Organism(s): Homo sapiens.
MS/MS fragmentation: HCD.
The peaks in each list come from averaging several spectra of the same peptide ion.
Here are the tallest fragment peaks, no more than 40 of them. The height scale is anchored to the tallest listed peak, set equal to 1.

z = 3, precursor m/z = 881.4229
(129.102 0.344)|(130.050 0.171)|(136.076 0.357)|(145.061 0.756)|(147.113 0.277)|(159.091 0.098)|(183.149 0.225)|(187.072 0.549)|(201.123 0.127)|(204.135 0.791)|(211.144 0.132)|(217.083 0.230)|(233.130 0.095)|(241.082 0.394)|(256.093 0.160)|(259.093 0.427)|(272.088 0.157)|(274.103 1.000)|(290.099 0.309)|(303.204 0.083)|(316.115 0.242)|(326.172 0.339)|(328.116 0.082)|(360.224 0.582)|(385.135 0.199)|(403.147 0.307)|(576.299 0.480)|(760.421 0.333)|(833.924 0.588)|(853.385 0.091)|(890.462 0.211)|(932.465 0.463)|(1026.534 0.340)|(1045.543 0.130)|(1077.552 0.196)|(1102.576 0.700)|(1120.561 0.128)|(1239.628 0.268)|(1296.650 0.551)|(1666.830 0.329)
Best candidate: SGEESTGTNIGEALGHGLGDALSEGVGK
Confidence: 99%
Molecular formula: C108H176N32O45 | Monoisotopic mass: 2641.2467 Da | Explained intensity: 80% | Stretches of unproven order: S1-G2, S5-N9, G11-L14, G19-D20, A21-L22, S23-E24
Identified fragments: 129.10: y1-H2O | 145.06: b2 | 147.11: y1 | 187.07: int GE | 201.12: int LS | 204.14: y2 | 217.08: int ES | 241.08: int EE-H2O | 256.09: b3-H2O | 259.09: int EE | 274.10: b3 | 303.20: y3 | 316.12: int GEE | 360.22: y4 | 385.14: b4-H2O | 403.15: b4 | 576.30: y6 | 760.42: y8 | 833.92: y18++ | 890.46: y19++ | 932.47: y10 | 1045.54: y11 | 1102.58: y12 | 1120.56: y24++ | 1239.63: y13 | 1296.65: y14 | 1666.83: y18